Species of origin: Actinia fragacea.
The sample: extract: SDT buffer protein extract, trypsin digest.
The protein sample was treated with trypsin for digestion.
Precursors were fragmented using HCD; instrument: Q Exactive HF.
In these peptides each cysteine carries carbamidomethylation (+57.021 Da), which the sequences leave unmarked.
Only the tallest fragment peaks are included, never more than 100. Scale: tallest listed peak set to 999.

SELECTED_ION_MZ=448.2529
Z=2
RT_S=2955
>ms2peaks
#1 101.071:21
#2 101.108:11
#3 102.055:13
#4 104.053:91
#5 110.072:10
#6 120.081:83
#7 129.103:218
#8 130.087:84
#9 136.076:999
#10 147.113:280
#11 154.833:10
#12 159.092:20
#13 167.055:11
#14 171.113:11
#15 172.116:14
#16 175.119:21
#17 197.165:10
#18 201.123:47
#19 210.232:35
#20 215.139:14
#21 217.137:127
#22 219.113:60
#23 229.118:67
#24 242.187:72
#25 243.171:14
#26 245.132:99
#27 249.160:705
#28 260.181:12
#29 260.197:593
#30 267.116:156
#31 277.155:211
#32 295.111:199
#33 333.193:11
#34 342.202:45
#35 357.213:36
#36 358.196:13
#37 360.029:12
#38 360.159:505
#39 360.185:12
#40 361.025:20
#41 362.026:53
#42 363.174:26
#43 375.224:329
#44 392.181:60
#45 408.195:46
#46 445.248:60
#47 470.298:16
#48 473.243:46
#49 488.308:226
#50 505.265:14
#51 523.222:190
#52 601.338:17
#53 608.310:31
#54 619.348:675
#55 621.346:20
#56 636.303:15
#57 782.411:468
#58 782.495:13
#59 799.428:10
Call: YIDMLLK
Match confidence: good
PTMs: none | Theoretical neutral mass: 894.4885 Da | Matched intensity: 71% | Bond coverage: 5 of 6 | From protein: guanylate cyclase (LOC116304706, A0A6P8ITT8) | Neutral mass: 894.491 Da | Stretches of unproven order: Y1-I2
Assigned peaks:
147.113,y1
260.197,y2
619.348,y5
277.155,b2
392.181,b3
523.222,b4
636.303,b5
129.103,y1-H2O
130.087,y1-NH3
242.187,y2-H2O
243.171,y2-NH3
601.338,y5-H2O
249.160,a2
608.310,a5
201.123,internal ID-CO
217.137,internal ML-CO
229.118,internal ID
245.132,internal ML
360.159,internal IDM
473.243,internal IDML
101.108,imm(K)
104.053,imm(M)
136.076,imm(Y)